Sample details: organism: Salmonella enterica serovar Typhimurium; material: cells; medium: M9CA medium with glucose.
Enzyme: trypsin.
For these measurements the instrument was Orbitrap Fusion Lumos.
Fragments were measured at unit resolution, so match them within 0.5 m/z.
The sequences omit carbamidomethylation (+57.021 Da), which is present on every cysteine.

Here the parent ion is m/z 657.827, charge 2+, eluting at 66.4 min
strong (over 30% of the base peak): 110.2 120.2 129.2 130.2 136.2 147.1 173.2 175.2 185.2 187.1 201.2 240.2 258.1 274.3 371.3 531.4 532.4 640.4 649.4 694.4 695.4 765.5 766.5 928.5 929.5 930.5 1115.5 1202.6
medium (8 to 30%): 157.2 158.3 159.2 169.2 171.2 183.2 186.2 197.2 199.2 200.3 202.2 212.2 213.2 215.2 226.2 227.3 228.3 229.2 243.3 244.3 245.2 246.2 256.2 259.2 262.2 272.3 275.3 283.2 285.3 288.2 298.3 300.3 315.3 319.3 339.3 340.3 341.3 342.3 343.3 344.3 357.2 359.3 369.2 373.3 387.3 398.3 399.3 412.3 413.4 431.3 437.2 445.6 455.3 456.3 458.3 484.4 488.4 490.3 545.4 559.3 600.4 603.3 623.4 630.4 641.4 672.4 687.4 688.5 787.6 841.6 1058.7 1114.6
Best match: ISGEYAYGWLR
Reliability: confident, 99%
Elemental formula: C62H87N15O17; Share of listed intensity explained: 26%; Residues whose order the peaks leave open: I1-S2
Peak annotations:
- y1, 175.2
- y2, 288.2
- y4, 531.4
- y5, 694.4
- y6, 765.5
- y7, 928.5
- y9, 1114.6
- b2, 201.2
- b3, 258.1
- b4, 387.3
- b8, 841.6
- y1-H2O, 157.2
- b2-H2O, 183.2
- b3-H2O, 240.2
- b4-H2O, 369.2
- b6-H2O, 603.3
- a2, 173.2
- a4, 359.3
- immonium Y, 136.2
- immonium W, 159.2